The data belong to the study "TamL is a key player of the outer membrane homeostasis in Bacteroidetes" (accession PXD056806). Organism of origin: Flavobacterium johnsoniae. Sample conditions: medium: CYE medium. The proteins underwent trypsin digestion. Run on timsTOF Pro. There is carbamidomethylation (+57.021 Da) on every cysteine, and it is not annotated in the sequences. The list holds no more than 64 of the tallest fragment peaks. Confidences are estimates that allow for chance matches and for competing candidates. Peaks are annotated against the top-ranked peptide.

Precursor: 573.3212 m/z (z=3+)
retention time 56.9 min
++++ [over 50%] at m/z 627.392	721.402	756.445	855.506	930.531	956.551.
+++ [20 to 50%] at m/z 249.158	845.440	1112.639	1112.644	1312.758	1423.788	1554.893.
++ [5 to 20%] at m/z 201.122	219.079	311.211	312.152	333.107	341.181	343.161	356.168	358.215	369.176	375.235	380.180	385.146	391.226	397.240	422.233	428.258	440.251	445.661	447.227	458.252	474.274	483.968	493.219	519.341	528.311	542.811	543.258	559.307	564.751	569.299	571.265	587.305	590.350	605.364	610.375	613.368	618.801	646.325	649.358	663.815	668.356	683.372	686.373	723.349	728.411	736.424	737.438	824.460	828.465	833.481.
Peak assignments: 627.392 (y5+), 756.445 (y6+), 855.506 (y7+), 428.258 (y7++), 956.551 (y8+), 528.311 (y9++), 1112.644 (y10+), 613.368 (y11++), 1312.758 (y12+), 721.402 (y13++), 1554.893 (y14+), 610.375 (y5-NH3+), 1423.788 (y13-H2O+), 845.440 (b8-H2O+), 249.158 (a2+), 201.122 (internal SL)
Peptide: YIESLGVTVEPNLRK [99%]
Mods: none | Calculated mass: 1716.9410 Da | Explained intensity: 54% | Bond coverage: 10 of 14 | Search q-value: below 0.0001 | Measured neutral mass: 1716.942 Da | Residues whose order the peaks leave open: P11-K15